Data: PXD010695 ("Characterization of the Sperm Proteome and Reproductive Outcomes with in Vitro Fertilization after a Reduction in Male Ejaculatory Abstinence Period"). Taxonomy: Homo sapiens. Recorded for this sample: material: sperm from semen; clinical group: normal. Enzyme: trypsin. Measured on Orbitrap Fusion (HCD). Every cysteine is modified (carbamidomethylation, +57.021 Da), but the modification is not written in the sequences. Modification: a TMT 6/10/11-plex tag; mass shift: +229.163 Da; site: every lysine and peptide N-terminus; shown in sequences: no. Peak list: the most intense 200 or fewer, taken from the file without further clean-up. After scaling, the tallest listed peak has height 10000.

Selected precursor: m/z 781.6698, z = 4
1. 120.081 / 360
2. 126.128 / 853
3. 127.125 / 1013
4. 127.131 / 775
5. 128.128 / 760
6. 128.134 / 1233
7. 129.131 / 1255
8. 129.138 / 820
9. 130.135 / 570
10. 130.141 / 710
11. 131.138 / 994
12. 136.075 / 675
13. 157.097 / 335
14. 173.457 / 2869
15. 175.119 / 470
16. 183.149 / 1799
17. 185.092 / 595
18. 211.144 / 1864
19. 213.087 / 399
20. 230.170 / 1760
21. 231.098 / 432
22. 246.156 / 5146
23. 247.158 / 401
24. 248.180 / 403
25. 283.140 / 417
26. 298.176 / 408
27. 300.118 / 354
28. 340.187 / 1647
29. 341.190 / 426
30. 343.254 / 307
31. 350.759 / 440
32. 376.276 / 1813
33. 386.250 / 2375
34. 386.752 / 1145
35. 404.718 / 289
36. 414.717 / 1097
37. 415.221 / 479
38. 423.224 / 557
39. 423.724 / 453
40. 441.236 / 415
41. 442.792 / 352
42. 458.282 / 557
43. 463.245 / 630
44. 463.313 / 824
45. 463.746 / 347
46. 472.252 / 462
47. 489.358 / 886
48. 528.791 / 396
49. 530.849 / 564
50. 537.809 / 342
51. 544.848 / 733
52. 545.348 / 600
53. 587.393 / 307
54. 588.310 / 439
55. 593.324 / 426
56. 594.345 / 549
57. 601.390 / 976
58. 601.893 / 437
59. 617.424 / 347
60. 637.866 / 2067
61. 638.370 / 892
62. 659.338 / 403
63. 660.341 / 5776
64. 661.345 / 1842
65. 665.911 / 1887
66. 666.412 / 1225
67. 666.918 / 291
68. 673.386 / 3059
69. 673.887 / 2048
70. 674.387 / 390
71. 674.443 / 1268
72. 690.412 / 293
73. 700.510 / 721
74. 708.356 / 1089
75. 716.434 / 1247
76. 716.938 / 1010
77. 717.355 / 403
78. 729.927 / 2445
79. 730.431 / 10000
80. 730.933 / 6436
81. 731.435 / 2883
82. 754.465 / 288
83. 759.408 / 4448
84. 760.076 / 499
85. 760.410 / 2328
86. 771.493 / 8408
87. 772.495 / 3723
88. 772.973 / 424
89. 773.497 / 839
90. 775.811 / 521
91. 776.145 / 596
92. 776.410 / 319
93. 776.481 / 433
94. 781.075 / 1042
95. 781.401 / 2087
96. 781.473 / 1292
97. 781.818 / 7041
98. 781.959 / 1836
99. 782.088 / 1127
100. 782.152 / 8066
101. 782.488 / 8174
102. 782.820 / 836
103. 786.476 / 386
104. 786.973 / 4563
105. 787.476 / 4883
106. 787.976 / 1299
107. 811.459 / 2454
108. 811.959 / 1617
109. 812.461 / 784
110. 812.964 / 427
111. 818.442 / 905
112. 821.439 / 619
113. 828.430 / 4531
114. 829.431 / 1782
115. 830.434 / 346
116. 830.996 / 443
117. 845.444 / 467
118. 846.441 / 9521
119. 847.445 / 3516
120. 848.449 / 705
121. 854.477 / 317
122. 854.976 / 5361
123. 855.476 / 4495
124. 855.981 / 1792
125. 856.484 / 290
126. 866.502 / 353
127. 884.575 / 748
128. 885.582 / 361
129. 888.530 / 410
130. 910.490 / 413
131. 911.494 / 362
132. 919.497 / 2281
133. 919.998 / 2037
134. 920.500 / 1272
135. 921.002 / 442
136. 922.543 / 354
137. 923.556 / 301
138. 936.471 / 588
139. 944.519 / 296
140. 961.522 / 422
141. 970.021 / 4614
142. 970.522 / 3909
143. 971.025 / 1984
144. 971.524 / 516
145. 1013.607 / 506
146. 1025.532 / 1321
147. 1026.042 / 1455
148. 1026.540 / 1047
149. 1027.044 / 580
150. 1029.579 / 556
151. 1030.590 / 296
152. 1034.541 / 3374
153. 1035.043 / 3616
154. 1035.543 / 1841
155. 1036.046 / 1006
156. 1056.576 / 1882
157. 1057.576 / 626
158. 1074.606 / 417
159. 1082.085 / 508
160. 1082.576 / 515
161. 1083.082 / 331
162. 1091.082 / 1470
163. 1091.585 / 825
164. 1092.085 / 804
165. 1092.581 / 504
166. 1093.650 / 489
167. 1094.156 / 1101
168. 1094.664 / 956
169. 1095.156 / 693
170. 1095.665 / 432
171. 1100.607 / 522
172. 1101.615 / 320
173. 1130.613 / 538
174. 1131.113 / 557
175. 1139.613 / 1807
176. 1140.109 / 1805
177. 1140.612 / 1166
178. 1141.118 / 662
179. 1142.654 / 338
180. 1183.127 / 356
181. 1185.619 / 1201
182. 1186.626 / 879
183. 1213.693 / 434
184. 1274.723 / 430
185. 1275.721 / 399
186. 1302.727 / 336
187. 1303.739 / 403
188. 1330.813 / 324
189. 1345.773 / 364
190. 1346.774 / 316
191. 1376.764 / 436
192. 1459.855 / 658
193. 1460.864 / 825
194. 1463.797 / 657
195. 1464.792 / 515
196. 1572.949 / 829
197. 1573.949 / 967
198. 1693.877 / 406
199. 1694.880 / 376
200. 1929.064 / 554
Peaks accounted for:
  126.128 reporter ion
  127.125 reporter ion
  127.131 reporter ion
  128.128 reporter ion
  128.134 reporter ion
  129.131 reporter ion
  129.138 reporter ion
  130.135 reporter ion
  130.141 reporter ion
  131.138 reporter ion
  136.075 Y immonium
  157.097 internal SP-CO
  175.119 y1
  183.149 internal PL-CO
  185.092 internal SP
  211.144 internal PL
  213.087 internal ET-H2O
  230.170 tag ion
  231.098 internal ET
  246.156 y2
  247.158 y2 iso1
  298.176 internal SPL
  340.187 internal PLE
  341.190 internal PLE iso1
  343.254 b1
  441.236 internal PLET
  458.282 b2
  537.809 y7 2+
  588.310 y5
  594.345 y8 2+
  637.866 y9 2+
  638.370 y9 2+ iso1
  660.341 b4
  661.345 b4 iso1
  673.386 y10 2+
  673.887 y10 2+ iso1
  674.387 y10 2+ iso2
  717.355 y6
  729.927 y11 2+
  759.408 b5
  760.076 y18 3+
  760.410 b5 iso1
  811.459 y12 2+
  811.959 y12 2+ iso1
  812.461 y12 2+ iso2
  812.964 y12 2+ iso3
  818.442 a6
  828.430 b6-H2O
  829.431 b6-H2O iso1
  830.434 b6-H2O iso2
  846.441 b6
  847.445 b6 iso1
  848.449 b6 iso2
  854.976 y13 2+
  855.476 y13 2+ iso1
  855.981 y13 2+ iso2
  856.484 y13 2+ iso3
  910.490 y14-H2O 2+
  919.497 y14 2+
  919.998 y14 2+ iso1
  920.500 y14 2+ iso2
  921.002 y14 2+ iso3
  970.021 y15 2+
  970.522 y15 2+ iso1
  971.025 y15 2+ iso2
  971.524 y15 2+ iso3
  1025.532 y16-H2O 2+
  1026.042 y16-H2O 2+ iso1
  1026.540 y16-H2O 2+ iso2
  1027.044 y16-H2O 2+ iso3
  1034.541 y16 2+
  1035.043 y16 2+ iso1
  1035.543 y16 2+ iso2
  1036.046 y16 2+ iso3
  1056.576 b8
  1057.576 b8 iso1
  1074.606 y7
  1082.085 y17-H2O 2+
  1091.082 y17 2+
  1091.585 y17 2+ iso1
  1092.085 y17 2+ iso2
  1092.581 y17 2+ iso3
  1130.613 y18-H2O 2+
  1131.113 y18-H2O 2+ iso1
  1139.613 y18 2+
  1140.109 y18 2+ iso1
  1140.612 y18 2+ iso2
  1141.118 y18 2+ iso3
  1183.127 y19 2+
  1185.619 b9
  1186.626 b9 iso1
  1274.723 y9
  1275.721 y9 iso1
  1345.773 y10
  1346.774 y10 iso1
Rank 1: LDSDVSPLETESYLASLKENIDAR (secure, 99%)
PTMs: only the fixed ones
Molecular formula: C130[13C]8H225N31[15N]2O48
Theoretical neutral mass: 3122.6389 Da
Mass error: +3.6 ppm
Intensity explained: 52%
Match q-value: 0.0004
Taxon: Homo sapiens
Looks chimeric with: LKPQYLEELPGQLK (3+), giving y1 376.276, y2 489.358, y4 674.443, b2 700.510, y5 771.493, y6 884.575, y8 1142.654, b7 1330.813, b8 1459.855, b9 1572.949